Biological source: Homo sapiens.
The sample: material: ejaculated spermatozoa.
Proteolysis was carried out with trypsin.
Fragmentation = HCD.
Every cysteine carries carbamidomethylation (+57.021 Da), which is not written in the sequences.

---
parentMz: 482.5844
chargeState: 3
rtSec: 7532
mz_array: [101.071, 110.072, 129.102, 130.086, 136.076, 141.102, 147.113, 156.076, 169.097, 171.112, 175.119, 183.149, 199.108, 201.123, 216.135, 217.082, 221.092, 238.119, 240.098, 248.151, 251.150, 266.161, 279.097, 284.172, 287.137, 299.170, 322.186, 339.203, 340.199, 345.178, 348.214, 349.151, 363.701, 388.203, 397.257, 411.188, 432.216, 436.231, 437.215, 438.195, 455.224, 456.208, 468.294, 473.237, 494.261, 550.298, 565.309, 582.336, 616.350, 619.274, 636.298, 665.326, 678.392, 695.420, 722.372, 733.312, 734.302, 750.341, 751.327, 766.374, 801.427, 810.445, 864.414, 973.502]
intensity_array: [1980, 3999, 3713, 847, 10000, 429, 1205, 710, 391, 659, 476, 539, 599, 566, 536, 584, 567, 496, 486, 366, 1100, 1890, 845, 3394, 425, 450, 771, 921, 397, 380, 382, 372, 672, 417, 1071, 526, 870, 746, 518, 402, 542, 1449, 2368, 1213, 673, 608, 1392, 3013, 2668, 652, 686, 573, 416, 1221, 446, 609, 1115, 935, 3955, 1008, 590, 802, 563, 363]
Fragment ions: 147.11 y1 +K, 284.17 y2 +H, 397.26 y3 +L, 468.29 y4 +A, 582.34 y5 +N, 695.42 y6 +L, 348.21 y6++, 810.45 y7 +D, 973.50 y8 +Y, 216.14 b2 +KS, 345.18 b3 +Q[Deamidated], 473.24 b4 +Q, 636.30 b5 +Y, 751.33 b6 +D, 864.41 b7 +L, 129.10 y1-H2O, 130.09 y1-NH3, 266.16 y2-H2O, 565.31 y5-NH3, 678.39 y6-NH3, 199.11 b2-NH3, 455.22 b4-H2O, 456.21 b4-NH3, 619.27 b5-NH3, 733.31 b6-H2O, 734.30 b6-NH3, 217.08 internal SQ[Deamidated], 251.15 internal LH, 279.10 internal YD, 299.17 internal LNA, 322.19 internal ALH, 436.23 internal NALH, 101.07 immonium Q, 110.07 immonium H, 136.08 immonium Y
Candidate: KSQ[Deamidated]QYDLNALHK (85%) or KSQQ[Deamidated]YDLNALHK (15%)
The site of the modification is ambiguous.
Monoisotopic mass: 1444.7310 Da | Precursor mass error: +0.2 ppm | Cleavages seen: 10 of 11 | Neutral mass: 1444.731 Da | Residues whose order the peaks leave open: K1-S2